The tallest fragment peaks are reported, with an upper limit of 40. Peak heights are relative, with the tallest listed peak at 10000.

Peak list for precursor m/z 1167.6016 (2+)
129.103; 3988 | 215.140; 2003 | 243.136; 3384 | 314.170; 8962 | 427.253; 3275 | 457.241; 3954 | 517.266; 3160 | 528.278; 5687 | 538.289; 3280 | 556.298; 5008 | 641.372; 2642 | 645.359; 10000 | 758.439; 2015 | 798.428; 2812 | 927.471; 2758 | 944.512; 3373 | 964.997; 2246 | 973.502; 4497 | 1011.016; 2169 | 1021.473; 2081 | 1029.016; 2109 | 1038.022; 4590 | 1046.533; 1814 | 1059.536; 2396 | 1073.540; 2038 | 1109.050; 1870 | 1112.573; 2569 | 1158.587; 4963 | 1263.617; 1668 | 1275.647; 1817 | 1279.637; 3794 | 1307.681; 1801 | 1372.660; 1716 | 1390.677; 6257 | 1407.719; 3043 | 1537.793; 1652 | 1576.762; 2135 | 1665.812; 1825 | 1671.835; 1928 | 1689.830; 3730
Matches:
- ELALELEEKGYDWIKQEAAV	99%
Modifications: none
Chemical formula: C106H164N24O35
Calculated monoisotopic mass: 2333.1791 Da
Mass error: +4.1 ppm
Bonds covered: 18 of 19
Species: Cellulophaga lytica
Neutral mass: 2333.189 Da
Residues the ladder does not order: E1-L2
Matched peaks: y_5 (517.27), y_6 (645.36), y_7 (758.44), y_8 (944.51), y_9 (1059.54), y_11 (1279.64), y_12 (1407.72), y_14 (1665.81), y_17^2+ (1011.02), y_18^2+ (1046.53), b_2 (243.14), b_3 (314.17), b_4 (427.25), b_5 (556.30), b_7 (798.43), b_8 (927.47), b_10 (1112.57), b_11 (1275.65), b_12 (1390.68), b_13 (1576.76), b_14 (1689.83), b_16^2+ (973.50), b_17^2+ (1038.02), b_18^2+ (1073.54), b_19^2+ (1109.05), b_5-H2O (538.29), b_12-H2O (1372.66), b_14-H2O (1671.84), b_16-NH3^2+ (965.00), b_17-H2O^2+ (1029.02), a_2 (215.14), prec-H2O^2+ (1158.59), internal-KQEA (457.24)

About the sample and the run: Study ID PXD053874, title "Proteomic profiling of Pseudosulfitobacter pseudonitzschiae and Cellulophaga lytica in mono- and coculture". The study's record names Cellulophaga lytica and Pseudosulfitobacter pseudonitzschiae. The sample: material: cells from agar colonies; medium: RMAR agar (1.2% agar). The digesting enzyme was trypsin. Fragment spectra were generated by HCD and measured on Orbitrap Exploris 480.